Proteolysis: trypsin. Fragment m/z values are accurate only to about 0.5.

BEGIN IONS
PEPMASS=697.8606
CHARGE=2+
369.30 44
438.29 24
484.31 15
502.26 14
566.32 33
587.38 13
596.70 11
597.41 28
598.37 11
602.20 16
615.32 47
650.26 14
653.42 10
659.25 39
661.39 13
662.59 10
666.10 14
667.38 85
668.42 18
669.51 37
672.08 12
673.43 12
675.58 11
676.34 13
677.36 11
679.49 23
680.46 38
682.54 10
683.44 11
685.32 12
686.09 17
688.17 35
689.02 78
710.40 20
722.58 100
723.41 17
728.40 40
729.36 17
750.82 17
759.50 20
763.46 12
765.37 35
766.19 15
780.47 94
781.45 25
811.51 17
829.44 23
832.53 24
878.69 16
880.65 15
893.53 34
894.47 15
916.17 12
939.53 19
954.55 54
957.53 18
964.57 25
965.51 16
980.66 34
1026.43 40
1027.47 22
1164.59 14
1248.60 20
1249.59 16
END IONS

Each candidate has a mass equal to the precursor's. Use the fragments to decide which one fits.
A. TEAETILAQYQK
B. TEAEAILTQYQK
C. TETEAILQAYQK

Choice B (TEAEAILTQYQK).

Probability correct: 0.99
Peak labels: y_3 = 438.29 | b_5-H2O = 484.31 | b_5 = 502.26 | y_4 = 566.32 | b_6-H2O = 597.41 | b_6-H2O 13C = 598.37 | b_6 = 615.32 | y_5 = 667.38 | y_5 13C = 668.42 | precursor-H2O^2+ = 689.02 | b_7-H2O = 710.40 | b_7 = 728.40 | b_7 13C = 729.36 | y_6-NH3 = 763.46 | y_6 = 780.47 | y_6 13C = 781.45 | b_8-H2O = 811.51 | b_8 = 829.44 | y_7 = 893.53 | y_7 13C = 894.47 | b_9-H2O = 939.53 | b_9 = 957.53 | y_8 = 964.57 | y_8 13C = 965.51 | y_10 = 1164.59 | b_11 = 1248.60 | b_11 13C = 1249.59